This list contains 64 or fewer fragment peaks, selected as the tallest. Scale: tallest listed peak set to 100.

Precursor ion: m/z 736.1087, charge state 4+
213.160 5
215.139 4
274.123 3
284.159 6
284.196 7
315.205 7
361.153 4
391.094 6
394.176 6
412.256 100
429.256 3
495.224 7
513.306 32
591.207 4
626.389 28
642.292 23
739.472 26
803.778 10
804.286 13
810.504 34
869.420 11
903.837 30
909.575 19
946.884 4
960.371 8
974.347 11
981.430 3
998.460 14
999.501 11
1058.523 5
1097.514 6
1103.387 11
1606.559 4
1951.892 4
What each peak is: y4 412.256 | y8 810.504 | y5 513.306 | b16^2 903.837 | y6 626.389 | y7 739.472 | y9 909.575 | b17^2 960.371 | internal-LVA 284.196 | y3 315.205 | internal-C(cam)DD 391.094 | internal-LV 213.160 | b5 591.207 | internal-IT 215.139 | b3 361.153 | internal-LC(cam) 274.123
Peptide call: SLC(cam)DDLEGDTHGDFEDILVALITPPAK
Assignment confidence: high
Mods: carbamidomethylation on C3
Elemental formula: C128H201N31O46S
Precursor error: -0.2 ppm
Bond coverage: 11 of 26
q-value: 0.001
Organism: Danio rerio
Precursor neutral mass: 2940.406 Da

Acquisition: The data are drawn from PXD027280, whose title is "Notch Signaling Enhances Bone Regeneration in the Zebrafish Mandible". Material from Danio rerio was analysed. Protease for the digest: trypsin. Spectrometer: Q Exactive HF. Fragment peaks have been charge-reduced to 1+ wherever their charge could be determined.